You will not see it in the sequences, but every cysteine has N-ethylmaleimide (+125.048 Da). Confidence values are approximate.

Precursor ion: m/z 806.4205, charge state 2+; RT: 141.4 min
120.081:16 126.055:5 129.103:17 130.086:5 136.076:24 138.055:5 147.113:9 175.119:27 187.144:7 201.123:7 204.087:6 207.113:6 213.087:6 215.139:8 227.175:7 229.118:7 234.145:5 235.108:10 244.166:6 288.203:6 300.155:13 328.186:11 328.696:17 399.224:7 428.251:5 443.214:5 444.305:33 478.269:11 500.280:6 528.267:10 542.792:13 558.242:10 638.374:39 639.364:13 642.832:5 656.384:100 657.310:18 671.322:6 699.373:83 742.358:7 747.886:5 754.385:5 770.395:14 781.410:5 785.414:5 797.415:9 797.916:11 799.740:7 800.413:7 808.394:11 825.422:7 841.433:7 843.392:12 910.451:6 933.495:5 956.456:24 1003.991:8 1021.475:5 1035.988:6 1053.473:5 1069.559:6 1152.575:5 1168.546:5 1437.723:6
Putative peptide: VDLAEELADPDRIR - 0.99
Mods: none; Calculated monoisotopic mass: 1610.8264 Da; Explained intensity: 65%; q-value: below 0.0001; Precursor neutral mass: 1610.826 Da; Residues the ladder does not order: V1-D2, P10-D11
Assigned peaks: 175.12: y1+, 288.20: y2+, 444.31: y3+, 656.38: y5+, 478.27: y8++, 542.79: y9++, 642.83: y11++, 699.37: y12++, 328.19: b3+, 399.22: b4+, 528.27: b5+, 657.31: b6+, 770.40: b7+, 841.43: b8+, 956.46: b9+, 1168.55: b11+, 1437.72: b13+, 638.37: y5-H2O+, 639.36: y5-NH3+, 754.39: y6-NH3+, 825.42: y7-NH3+, 747.89: y13-H2O++, 797.42: precursor-H2O++, 797.92: precursor-NH3++, 201.12: internal-DL-CO, 213.09: internal-DP, 229.12: internal-DL, 300.16: internal-DLA, 443.21: internal-LAEE

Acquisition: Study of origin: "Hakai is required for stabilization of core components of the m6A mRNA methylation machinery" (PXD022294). Biological source: Drosophila melanogaster. Sample conditions: strain: S2R+; material: cells; genotype: control knockdown (lacZ dsRNA). The digesting enzyme was trypsin. The peptide ions were fragmented by HCD; the mass spectrometer was Q Exactive Plus.